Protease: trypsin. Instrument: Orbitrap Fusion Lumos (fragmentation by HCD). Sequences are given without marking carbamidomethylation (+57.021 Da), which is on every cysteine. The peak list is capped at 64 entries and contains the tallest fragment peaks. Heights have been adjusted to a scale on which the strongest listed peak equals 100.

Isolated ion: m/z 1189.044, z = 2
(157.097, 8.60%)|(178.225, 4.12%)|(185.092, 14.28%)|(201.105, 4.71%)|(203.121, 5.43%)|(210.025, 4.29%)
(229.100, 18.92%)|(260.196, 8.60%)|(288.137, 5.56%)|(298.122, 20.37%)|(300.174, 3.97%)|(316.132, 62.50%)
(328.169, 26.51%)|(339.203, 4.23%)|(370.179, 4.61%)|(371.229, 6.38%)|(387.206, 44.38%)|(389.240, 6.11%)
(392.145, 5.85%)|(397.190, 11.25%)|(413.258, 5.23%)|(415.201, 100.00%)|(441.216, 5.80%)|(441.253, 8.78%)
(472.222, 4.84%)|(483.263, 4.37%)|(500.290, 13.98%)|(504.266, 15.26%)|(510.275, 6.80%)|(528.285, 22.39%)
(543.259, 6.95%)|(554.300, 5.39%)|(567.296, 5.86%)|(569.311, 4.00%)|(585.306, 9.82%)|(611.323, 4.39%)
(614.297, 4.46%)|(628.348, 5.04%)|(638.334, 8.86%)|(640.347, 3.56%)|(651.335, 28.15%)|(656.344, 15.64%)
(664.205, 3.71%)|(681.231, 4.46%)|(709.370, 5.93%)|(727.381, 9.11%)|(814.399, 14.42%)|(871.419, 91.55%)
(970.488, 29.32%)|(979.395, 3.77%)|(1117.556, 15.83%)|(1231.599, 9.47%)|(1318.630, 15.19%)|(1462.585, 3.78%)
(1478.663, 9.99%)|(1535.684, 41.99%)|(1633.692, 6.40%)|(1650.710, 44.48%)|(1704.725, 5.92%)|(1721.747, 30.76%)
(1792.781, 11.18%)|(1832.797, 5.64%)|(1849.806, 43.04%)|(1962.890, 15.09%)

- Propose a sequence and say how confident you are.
  SPMVIGAAN(deam)GCSNFVGYFDELK
Confidence: confident, 99%

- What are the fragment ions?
  b4+: 415.201
y7+: 871.419
b3+: 316.132
y14+: 1650.710
a4+: 387.206
y17+: 1849.806
y13+: 1535.684
y15+: 1721.747
y8+: 970.488
y5+: 651.335
int. PMV: 328.169
b5+: 528.285
b3-H2O+: 298.122
int. PM: 229.100
y9+: 1117.556
b7+: 656.344
y4+: 504.266
y11+: 1318.630
y18+: 1962.890
y6+: 814.399
b2+: 185.092
a5+: 500.290
b4-H2O+: 397.190
y16+: 1792.781
y12+: 1478.663
b6+: 585.306
y10+: 1231.599
b8+: 727.381
b7-H2O+: 638.334
int. PMVI: 441.253
a2+: 157.097
y2+: 260.196
b5-H2O+: 510.275
y14-NH3+: 1633.692
y3-H2O+: 371.229
y3+: 389.240
b8-H2O+: 709.370
y15-NH3+: 1704.725
b6-H2O+: 567.296
int. FDE: 392.145
a3+: 288.137
a7+: 628.348
int. PM-CO: 201.105
int. PMVIGA: 569.311

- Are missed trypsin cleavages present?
  No missed sites.